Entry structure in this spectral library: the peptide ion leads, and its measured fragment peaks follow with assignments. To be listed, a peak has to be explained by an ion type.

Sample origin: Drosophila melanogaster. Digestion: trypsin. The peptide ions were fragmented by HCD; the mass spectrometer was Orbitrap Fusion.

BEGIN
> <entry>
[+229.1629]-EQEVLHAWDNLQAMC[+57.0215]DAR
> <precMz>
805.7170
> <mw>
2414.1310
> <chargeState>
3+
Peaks
110.071 / 999 imm H
112.087 / 16 imm R-NH3
133.043 / 25 imm C(cam)
158.092 / 43 y1-NH3+
159.091 / 55 imm W
175.119 / 127 y1+
181.108 / 27 internal HA-CO
209.103 / 46 internal HA
223.155 / 22 internal LH-CO
229.129 / 30 y2-NH3+
230.170 / 173 tag ion
246.156 / 363 y2+
251.150 / 27 internal LH
258.123 / 22 internal AW
276.065 / 26 internal C[+57.0215]D
359.213 / 35 b1+
483.266 / 153 b6++
487.270 / 59 b2+
504.187 / 19 y4-NH3+
518.785 / 58 b7++
521.214 / 29 y4+
588.318 / 67 a3+
616.313 / 368 b3+
652.255 / 41 y5+
669.338 / 38 b9++
669.839 / 53 b9++ isotope
687.387 / 66 a4+
715.381 / 473 b4+
723.289 / 68 y6+
726.359 / 28 b10++
800.471 / 50 a5+
828.466 / 546 b5+
834.322 / 41 y7-NH3+
851.348 / 76 y7+
964.434 / 48 y8+
965.524 / 27 b6+
1078.476 / 85 y9+
1193.505 / 64 y10+
1194.505 / 66 y10+ isotope
1379.581 / 77 y11+
1380.585 / 88 y11+ isotope
1450.618 / 51 y12+
1451.620 / 66 y12+ isotope
END
ID confidence: 0.99

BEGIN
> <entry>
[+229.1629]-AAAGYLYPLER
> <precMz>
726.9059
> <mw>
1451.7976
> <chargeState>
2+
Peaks
112.087 / 81 imm R-NH3
136.075 / 556 imm Y
157.108 / 63 y1-H2O+
158.092 / 111 y1-NH3+
175.119 / 712 y1+
183.149 / 160 internal PL-CO
211.144 / 228 internal PL
230.169 / 999 tag ion
243.133 / 94 internal LE
261.123 / 76 internal YP
273.211 / 264 a1+
301.206 / 312 b1+
304.161 / 105 y2+
340.186 / 159 internal PLE
344.249 / 94 a2+
363.165 / 61 internal AAGY
372.243 / 245 b2+
443.281 / 119 b3+
497.270 / 281 y4-NH3+
500.302 / 327 b4+
514.297 / 263 y4+
635.371 / 183 a5+
660.334 / 115 y5-NH3+
663.365 / 800 b5+
677.360 / 72 y5+
748.454 / 70 a6+
776.448 / 744 b6+
911.516 / 100 a7+
939.512 / 421 b7+
1010.530 / 209 y8+
1081.568 / 174 y9+
1152.602 / 377 y10+
END
ID confidence: 0.99

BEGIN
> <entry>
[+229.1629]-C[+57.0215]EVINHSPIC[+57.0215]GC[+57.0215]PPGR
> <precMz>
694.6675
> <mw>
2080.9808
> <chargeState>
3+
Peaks
110.071 / 999 imm H
112.087 / 34 imm R-NH3
133.043 / 60 imm C(cam)
157.097 / 33 internal SP-CO
175.119 / 83 y1+
183.149 / 148 internal PI-CO
185.092 / 29 internal SP
207.087 / 36 internal HS-H2O
211.144 / 45 internal PI
218.058 / 29 internal C[+57.0215]G
224.114 / 55 internal NH-CO
225.098 / 53 internal HS
230.169 / 205 tag ion
252.109 / 44 internal NH
312.166 / 48 y3-NH3+
362.205 / 72 a1+
371.174 / 40 internal PIC[+57.0215]
378.091 / 33 internal C[+57.0215]GC[+57.0215]
390.200 / 57 b1+
409.218 / 231 y4-NH3+
426.245 / 174 y4+
428.197 / 30 internal PIC[+57.0215]G
491.248 / 32 a2+
491.751 / 48 b6++
519.243 / 358 b2+
526.754 / 133 b7-NH3++
590.315 / 112 a3+
618.311 / 358 b3+
643.298 / 80 y6+
703.401 / 30 a4+
731.395 / 268 b4+
803.328 / 190 y7+
817.446 / 65 a5+
845.438 / 538 b5+
916.413 / 72 y8+
917.416 / 75 b14-NH3++
982.502 / 29 b6+
1013.465 / 476 y9+
1100.494 / 135 y10+
END
ID confidence: 0.99

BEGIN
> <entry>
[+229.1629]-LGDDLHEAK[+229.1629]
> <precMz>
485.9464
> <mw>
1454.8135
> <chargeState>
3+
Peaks
110.071 / 999 imm H
223.155 / 15 internal LH-CO
230.169 / 168 tag ion
239.113 / 40 internal HE-CO
249.098 / 15 internal HE-H2O
251.150 / 52 internal LH
267.108 / 39 internal HE
315.258 / 19 a1+
343.255 / 33 b1+
357.211 / 113 y4++
376.275 / 143 y1+
400.276 / 25 b2+
440.741 / 23 b6++
447.313 / 273 y2+
515.302 / 103 b3+
558.345 / 112 y3-H2O+
576.355 / 285 y3+
630.329 / 698 b4+
713.414 / 27 y4+
715.419 / 63 a5+
743.413 / 182 b5+
END
ID confidence: 0.99

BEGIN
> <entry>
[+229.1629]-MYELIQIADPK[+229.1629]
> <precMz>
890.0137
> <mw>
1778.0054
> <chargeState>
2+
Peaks
136.076 / 145 imm Y
230.170 / 820 tag ion
242.150 / 49 internal IQ
333.216 / 75 a1+
361.210 / 62 b1+
376.276 / 291 y1+
473.328 / 999 y2+
496.281 / 41 a2+
524.274 / 117 b2+
625.320 / 63 a3+
653.316 / 303 b3+
766.400 / 310 b4+
851.488 / 51 a5+
879.487 / 251 b5+
979.553 / 57 a6+
1007.542 / 215 b6+
1120.625 / 51 b7+
1306.688 / 121 b9+
END
ID confidence: 0.99

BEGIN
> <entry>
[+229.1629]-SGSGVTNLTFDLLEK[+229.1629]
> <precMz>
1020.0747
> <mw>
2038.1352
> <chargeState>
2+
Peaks
120.081 / 670 imm F
230.170 / 999 tag ion
374.224 / 106 b2+
376.275 / 426 y1+
505.318 / 106 y2+
518.276 / 184 b4+
589.351 / 254 a5+
617.344 / 272 b5+
618.400 / 125 y3+
731.488 / 275 y4+
832.438 / 349 b7+
945.520 / 190 b8+
993.581 / 129 y6+
1046.564 / 202 b9+
1094.630 / 154 y7+
1308.664 / 352 b11+
1422.807 / 149 y10+
END
ID confidence: 0.99